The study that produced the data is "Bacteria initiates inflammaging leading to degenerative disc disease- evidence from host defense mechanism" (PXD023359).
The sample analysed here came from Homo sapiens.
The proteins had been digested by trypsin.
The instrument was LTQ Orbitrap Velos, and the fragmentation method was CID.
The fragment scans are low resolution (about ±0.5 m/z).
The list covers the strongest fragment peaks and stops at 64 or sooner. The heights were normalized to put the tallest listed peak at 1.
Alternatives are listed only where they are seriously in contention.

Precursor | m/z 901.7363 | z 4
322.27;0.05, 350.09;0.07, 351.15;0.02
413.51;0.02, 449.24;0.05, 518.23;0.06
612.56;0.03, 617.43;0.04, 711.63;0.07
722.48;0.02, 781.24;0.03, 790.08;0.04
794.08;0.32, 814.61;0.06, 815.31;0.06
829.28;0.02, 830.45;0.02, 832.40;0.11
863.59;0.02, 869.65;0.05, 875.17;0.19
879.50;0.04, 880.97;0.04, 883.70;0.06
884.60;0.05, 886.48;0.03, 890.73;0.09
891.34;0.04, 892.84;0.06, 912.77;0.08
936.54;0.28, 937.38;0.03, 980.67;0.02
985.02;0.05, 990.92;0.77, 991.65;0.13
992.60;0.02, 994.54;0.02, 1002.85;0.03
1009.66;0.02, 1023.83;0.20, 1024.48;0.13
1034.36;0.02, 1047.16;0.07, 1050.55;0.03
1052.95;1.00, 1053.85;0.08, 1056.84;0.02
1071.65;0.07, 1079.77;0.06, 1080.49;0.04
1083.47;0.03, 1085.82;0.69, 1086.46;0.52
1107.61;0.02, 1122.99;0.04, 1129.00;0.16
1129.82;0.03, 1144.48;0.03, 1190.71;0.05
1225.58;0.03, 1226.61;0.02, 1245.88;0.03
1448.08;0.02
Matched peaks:
* 794.08 = y22³⁺
* 832.40 = y23³⁺ +D
* 875.17 = y24³⁺ +K
* 990.92 = y27³⁺ +YAL
* 1052.95 = y29³⁺ +SV
* 1085.82 = y30³⁺ +V
* 1129.00 = y31³⁺ +E
* 350.09 = b2 +(+57.02)-YE
* 449.24 = b3 +V
* 1225.58 = b10
* 1050.55 = y9-NH3
* 518.23 = b4-H2O
* 936.54 = y8-H2O or y26³⁺
* 1023.83 = y28³⁺ or y19-H2O²⁺
* 351.15 = b2 13C
* 1226.61 = b10 13C
Best match: (+57.02)-YEVSVYALKDTLTSRPAQGVVTTLENVSPPRR
Probability: 80%
Not ruled out: YE(+57.02)VSVYALKDTLTSRPAQGVVTTLENVSPPRR (5%); other (15%)
Too few site-determining ions to place the modification firmly.